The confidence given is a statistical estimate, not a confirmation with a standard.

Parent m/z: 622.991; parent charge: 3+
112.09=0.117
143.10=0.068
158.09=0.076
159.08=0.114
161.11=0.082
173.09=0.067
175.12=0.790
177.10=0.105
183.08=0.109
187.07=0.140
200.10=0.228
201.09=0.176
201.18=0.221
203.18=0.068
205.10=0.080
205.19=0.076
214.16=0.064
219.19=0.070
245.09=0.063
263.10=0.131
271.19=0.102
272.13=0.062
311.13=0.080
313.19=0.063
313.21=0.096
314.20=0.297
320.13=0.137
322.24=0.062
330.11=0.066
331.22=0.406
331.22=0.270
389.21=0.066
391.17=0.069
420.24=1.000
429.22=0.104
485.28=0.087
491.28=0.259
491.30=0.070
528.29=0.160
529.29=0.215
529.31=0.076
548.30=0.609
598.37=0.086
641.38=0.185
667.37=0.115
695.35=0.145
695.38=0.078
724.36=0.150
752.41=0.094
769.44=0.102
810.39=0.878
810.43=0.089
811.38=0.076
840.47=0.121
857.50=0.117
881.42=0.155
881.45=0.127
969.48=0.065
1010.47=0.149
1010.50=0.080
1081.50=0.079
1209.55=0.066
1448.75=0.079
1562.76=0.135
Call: [iTRAQ8plex]-DAGFDAEAQIVDRR (near certain, 99%)
Mods: an iTRAQ 8-plex tag on the N-terminus; Elemental formula: C72[13C]7H127N24[15N]O27; Theoretical neutral mass: 1865.9538 Da; From protein: Peptide ABC transporter substrate-binding protein (TEU_03185, A0A097QSJ9); Order taken from the database: I10-D12
Explained peaks:
- 112.09: imm. R-NH3
- 158.09: y1-NH3
- 159.08: int(DA-CO)
- 173.09: int(AE-CO)
- 175.12: y1
- 177.10: int(GF-CO)
- 183.08: int(AE-H2O)
- 187.07: int(DA)
- 200.10: int(AQ)
- 201.09: int(AE)
- 205.10: int(GF)
- 263.10: int(FD)
- 272.13: int(AEA)
- 313.21: y2-H2O
- 314.20: y2-NH3
- 320.13: int(GFD)
- 331.22: y2
- 420.24: b1
- 429.22: y3-NH3
- 491.28: b2
- 528.29: y4-NH3
- 529.29: y9++
- 548.30: b3
- 641.38: y5-NH3
- 667.37: a4
- 695.35: b4
- 724.36: y13++
- 769.44: y6-NH3
- 810.39: b5
- 840.47: y7-NH3
- 857.50: y7
- 881.42: b6
- 1010.47: b7
- 1081.50: b8
- 1209.55: b9

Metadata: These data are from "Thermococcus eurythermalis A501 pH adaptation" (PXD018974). Sample origin: Thermococcus eurythermalis. Recorded for this sample: strain: A501; material: cells; medium: Thermococcales rich medium; time: mid-exponential phase; mixed conditions: pH 4, pH 7 (control), pH 9; genome: CP008887-CP008888. The proteins had been digested by trypsin. Which instrument? TripleTOF 5600.